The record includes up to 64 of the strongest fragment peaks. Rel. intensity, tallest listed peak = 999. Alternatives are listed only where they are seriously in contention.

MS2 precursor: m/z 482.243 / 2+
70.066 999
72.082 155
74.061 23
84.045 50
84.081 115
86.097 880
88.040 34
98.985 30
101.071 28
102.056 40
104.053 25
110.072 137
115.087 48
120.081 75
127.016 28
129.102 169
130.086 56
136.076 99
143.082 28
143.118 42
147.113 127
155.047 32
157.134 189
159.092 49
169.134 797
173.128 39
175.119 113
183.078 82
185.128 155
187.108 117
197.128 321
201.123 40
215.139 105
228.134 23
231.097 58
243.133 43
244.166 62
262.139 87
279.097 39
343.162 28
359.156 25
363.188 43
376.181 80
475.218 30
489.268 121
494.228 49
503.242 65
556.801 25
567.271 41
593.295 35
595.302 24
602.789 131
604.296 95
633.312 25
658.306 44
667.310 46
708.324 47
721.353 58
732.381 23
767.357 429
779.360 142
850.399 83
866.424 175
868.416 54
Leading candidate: PVYDLNDK
Conf.: 99%
Modified residues: none
Chemical formula: C43H66N10O15
Backbone bonds with an ion: 7 of 7
Protein match: PRC-barrel domain containing protein (EHO51_06325, A0A3G8M4W6)
Residues: 53-60
Order taken from the database: none
Fragment ions:
70.066 999 imm(P)
72.082 155 imm(V)
74.061 23 ?
84.045 50 ?
84.081 115 imm(K-NH3)
86.097 880 imm(L/I)
88.040 34 imm(D)
98.985 30 ?
101.071 28 ?
102.056 40 ?
104.053 25 ?
110.072 137 ?
115.087 48 ?
120.081 75 ?
127.016 28 ?
129.102 169 y1-H2O
130.086 56 y1-NH3
136.076 99 imm(Y)
143.082 28 ?
143.118 42 ?
147.113 127 y1
155.047 32 ?
157.134 189 ?
159.092 49 ?
169.134 797 a2
173.128 39 ?
175.119 113 ?
183.078 82 ?
185.128 155 ?
187.108 117 ?
197.128 321 b2
201.123 40 ?
215.139 105 ?
228.134 23 internal-LN
231.097 58 ?
243.133 43 ?
244.166 62 ?
262.139 87 y2
279.097 39 internal-YD
343.162 28 internal-DLN
359.156 25 y3-NH3
363.188 43 ?
376.181 80 y3
475.218 30 b4
489.268 121 y4
494.228 49 ?
503.242 65 ?
556.801 25 ?
567.271 41 ?
593.295 35 ?
595.302 24 ?
602.789 131 ?
604.296 95 y5
633.312 25 ?
658.306 44 ?
667.310 46 ?
708.324 47 ?
721.353 58 ?
732.381 23 ?
767.357 429 y6
779.360 142 ?
850.399 83 ?
866.424 175 y7
868.416 54 ?

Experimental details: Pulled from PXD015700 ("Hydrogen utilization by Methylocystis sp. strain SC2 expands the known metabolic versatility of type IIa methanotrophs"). Species: Methylocystis hydrogenophila. Proteins were proteolysed with trypsin. The peptides were measured on Q Exactive.